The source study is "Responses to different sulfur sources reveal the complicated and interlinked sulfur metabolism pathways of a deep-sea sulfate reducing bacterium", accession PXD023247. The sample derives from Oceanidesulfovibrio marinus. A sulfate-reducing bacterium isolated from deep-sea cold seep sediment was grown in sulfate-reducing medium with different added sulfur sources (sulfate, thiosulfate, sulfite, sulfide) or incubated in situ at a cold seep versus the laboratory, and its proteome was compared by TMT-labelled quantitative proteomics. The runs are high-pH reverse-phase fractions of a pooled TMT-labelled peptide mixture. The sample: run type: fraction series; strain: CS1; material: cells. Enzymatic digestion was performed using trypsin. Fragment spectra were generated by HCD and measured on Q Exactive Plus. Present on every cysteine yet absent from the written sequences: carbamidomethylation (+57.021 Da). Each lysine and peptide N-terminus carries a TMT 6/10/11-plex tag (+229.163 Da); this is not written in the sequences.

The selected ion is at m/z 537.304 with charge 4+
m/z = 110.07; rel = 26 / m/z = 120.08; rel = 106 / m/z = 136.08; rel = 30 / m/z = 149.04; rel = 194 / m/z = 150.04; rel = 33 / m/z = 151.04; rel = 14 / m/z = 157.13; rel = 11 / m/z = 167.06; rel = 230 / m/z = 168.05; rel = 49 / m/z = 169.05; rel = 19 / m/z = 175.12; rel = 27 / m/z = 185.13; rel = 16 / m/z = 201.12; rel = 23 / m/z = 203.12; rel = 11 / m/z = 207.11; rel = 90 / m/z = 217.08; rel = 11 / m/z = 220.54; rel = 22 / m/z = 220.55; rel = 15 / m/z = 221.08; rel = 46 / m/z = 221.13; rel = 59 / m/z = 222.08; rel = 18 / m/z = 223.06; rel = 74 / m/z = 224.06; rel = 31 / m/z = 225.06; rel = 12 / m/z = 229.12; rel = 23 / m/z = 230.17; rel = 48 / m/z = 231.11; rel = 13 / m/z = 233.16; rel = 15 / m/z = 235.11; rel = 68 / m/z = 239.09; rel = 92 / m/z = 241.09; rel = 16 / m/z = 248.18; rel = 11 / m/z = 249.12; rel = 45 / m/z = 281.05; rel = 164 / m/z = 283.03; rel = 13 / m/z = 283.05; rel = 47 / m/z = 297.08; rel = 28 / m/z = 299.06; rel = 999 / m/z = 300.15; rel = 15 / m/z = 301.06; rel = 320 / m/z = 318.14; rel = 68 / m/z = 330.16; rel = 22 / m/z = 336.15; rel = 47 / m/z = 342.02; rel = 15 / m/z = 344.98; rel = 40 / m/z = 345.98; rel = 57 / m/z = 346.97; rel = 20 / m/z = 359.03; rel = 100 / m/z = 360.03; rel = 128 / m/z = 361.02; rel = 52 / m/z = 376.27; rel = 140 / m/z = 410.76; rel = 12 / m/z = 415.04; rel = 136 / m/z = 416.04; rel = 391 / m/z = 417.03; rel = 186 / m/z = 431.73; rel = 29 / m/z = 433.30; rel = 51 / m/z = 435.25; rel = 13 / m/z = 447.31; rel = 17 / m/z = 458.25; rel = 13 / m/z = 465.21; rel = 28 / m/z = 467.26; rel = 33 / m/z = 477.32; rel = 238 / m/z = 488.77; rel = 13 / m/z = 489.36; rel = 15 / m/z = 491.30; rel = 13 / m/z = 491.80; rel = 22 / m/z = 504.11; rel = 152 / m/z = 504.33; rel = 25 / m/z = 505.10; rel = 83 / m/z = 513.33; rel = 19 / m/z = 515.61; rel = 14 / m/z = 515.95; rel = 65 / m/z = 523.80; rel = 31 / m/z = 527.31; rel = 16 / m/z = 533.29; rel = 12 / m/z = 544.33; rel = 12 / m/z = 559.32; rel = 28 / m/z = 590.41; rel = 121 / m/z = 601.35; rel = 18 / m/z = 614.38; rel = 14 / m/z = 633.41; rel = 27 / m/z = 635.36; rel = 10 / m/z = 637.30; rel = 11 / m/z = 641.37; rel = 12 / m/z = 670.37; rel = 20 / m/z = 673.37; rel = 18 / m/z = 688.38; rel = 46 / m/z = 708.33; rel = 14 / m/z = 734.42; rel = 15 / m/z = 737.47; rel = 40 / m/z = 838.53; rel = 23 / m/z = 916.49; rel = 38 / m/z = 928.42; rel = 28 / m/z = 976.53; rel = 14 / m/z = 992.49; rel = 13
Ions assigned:
ion	m/z
y1	376.27
y2	513.33
y3	614.38
y5²⁺	431.73
y6²⁺	467.26
y7²⁺	523.80
y8²⁺	559.32
y10²⁺	673.37
b3	544.33
b4	601.35
b5	688.38
b7	916.49
y6-CH4SO²⁺	435.25
y6-H2O²⁺	458.25
y7-CH4SO²⁺	491.80
y8-CH4SO²⁺	527.31
y10-CH4SO²⁺	641.37
b5-H2O	670.37
imm. H	110.07
cleaved tag	230.17
Possible peptides:
* VSQGSIDLAIATM[Oxidation]THK | very likely, 90%
Molecular formula: C87[13C]8H162N22[15N]2O29S; Monoisotopic mass: 2145.1869 Da; Matched intensity: 10%; Bonds covered: 12 of 15; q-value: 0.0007; Source protein: Amino acid ABC transporter substrate-binding protein (DQK91_12575, A0A6P1ZHA6); Position in protein: 90-105; Measured neutral mass: 2145.187 Da; Specificity: one end was not made by the enzyme; Stretches of unproven order: V1-Q3, T12-M13